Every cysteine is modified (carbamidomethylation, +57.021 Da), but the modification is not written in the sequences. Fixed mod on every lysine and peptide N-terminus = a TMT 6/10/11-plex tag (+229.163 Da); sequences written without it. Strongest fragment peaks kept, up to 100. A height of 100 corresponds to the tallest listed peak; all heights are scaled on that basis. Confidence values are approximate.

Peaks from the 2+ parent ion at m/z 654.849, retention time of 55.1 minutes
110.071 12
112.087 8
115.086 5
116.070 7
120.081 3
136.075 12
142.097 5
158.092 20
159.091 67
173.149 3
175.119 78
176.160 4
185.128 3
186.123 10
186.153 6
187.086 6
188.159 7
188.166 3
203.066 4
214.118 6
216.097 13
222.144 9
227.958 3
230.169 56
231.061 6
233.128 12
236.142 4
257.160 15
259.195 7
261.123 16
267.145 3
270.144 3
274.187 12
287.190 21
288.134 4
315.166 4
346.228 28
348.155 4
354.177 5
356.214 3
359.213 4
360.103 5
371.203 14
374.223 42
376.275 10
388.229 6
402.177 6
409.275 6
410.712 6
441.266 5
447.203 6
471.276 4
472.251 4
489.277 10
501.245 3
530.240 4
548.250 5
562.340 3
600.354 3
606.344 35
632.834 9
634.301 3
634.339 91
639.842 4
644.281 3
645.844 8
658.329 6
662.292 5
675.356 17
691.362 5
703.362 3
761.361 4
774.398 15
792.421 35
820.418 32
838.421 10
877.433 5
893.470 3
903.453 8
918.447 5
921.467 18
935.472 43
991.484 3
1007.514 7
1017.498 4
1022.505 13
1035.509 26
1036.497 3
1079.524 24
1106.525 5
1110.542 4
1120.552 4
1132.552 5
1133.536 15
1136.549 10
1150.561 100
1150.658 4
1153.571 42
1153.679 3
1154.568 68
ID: GSPYWTNVR [99%]
Elemental formula: C57[13C]4H90N15[15N]O16 | Explained intensity: 64% | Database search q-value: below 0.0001 | Source protein: Bent, isoform F (bt, D1YSG0) | Residues: 5806-5814 | Protein's organism: Drosophila melanogaster | Precursor neutral mass: 1307.683 Da | Stretches of unproven order: none
Interpreted peaks: 112.087 -> Imm-R-NH3 | 136.075 -> Imm-Y | 158.092 -> y1-NH3 | 159.091 -> Imm-W | 175.119 -> y1 | 186.123 -> NV-CO internal | 214.118 -> NV internal | 216.097 -> TN internal | 230.169 -> whole tag | 233.128 -> PY-CO internal | 257.160 -> y2-NH3 | 259.195 -> a1 | 261.123 -> PY internal | 274.187 -> y2 | 287.190 -> b1 | 288.134 -> WT internal | 315.166 -> TNV internal | 346.228 -> a2 | 348.155 -> SPY internal | 356.214 -> b2-H2O | 371.203 -> y3-NH3 | 374.223 -> b2 | 388.229 -> y3 | 402.177 -> WTN internal | 410.712 -> y6-H2O^2+ | 447.203 -> PYW internal | 471.276 -> b3 | 472.251 -> y4-NH3 | 489.277 -> y4 | 501.245 -> WTNV internal | 548.250 -> PYWT internal | 606.344 -> a4 | 634.339 -> b4 | 645.844 -> parent-H2O^2+ | 658.329 -> y5-NH3 | 662.292 -> PYWTN internal | 675.356 -> y5 | 761.361 -> PYWTNV internal | 792.421 -> a5 | 820.418 -> b5 | 838.421 -> y6 | 893.470 -> a6 | 903.453 -> b6-H2O | 918.447 -> y7-NH3 | 921.467 -> b6 | 935.472 -> y7 | 1007.514 -> a7 | 1017.498 -> b7-H2O | 1022.505 -> y8 | 1035.509 -> b7

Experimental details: Source species: Drosophila melanogaster. Sample conditions: material: embryos; time: 18-24 h after egg laying; extract: anti-HA immunoprecipitation; mixed conditions: BRWD3-HA IP and Oregon-R control IP, 3 replicates each. Digestion protease: trypsin. Acquired on Orbitrap Fusion with HCD.